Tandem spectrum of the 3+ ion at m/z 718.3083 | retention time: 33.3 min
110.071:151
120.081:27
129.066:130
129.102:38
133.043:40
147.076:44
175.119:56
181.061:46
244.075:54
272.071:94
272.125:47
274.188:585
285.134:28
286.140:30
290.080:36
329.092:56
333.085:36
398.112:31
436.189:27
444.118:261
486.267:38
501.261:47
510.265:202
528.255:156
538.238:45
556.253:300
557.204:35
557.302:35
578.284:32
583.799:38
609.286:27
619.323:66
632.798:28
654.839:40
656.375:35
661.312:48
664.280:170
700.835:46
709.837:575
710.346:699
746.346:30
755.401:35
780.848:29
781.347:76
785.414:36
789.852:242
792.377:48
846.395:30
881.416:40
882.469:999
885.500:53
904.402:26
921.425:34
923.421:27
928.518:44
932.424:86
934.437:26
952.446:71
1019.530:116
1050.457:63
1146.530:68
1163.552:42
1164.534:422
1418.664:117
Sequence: EC(cam)GDLC(cam)PGTLEEKPMC(cam)EK (confidence 0.99)
Monoisotopic mass: 2151.8945 Da; Precursor error: +4.0 ppm; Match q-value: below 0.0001; From protein: Insulin-like growth factor 1 receptor (Igf1r, Q60751); Protein positions: 177-194; Species: Mus musculus; Stretches of unproven order: E1-C2, G3-D4, P14-M15, C16-K18
What each peak is: 436.189 y3+, 664.280 y5+, 792.377 y6+, 921.425 y7+, 1050.457 y8+, 1163.552 y9+, 632.798 y10++, 661.312 y11++, 1418.664 y12+, 709.837 y12++, 789.852 y13++, 846.395 y14++, 932.424 y16++, 290.080 b2+, 129.102 y1-H2O+, 904.402 y7-NH3+, 1146.530 y9-NH3+, 700.835 y12-H2O++, 780.848 y13-H2O++, 781.347 y13-NH3++, 923.421 y16-H2O++, 272.071 b2-H2O+, 329.092 b3-H2O+, 444.118 b4-H2O+, 557.204 b5-H2O+, 286.140 int GDL, 333.085 int C(cam)GD, 133.043 C(cam) immonium

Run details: The origin of the sample is Mus musculus. The study asks how loss of TNFα in muscle affects myoblast differentiation and which proteins in the TNFα pathway change. Primary myoblasts from floxed control and TNFα conditional knockout mice were differentiated for 2 days, and their nuclear and cytoplasmic proteins were profiled separately. Sample details: material: primary myoblasts; genotype: floxed control (Tnf flox); time: 2 days differentiation; extract: cytoplasmic protein fraction. Digestion: trypsin. These are HCD spectra acquired on Orbitrap Exploris 480.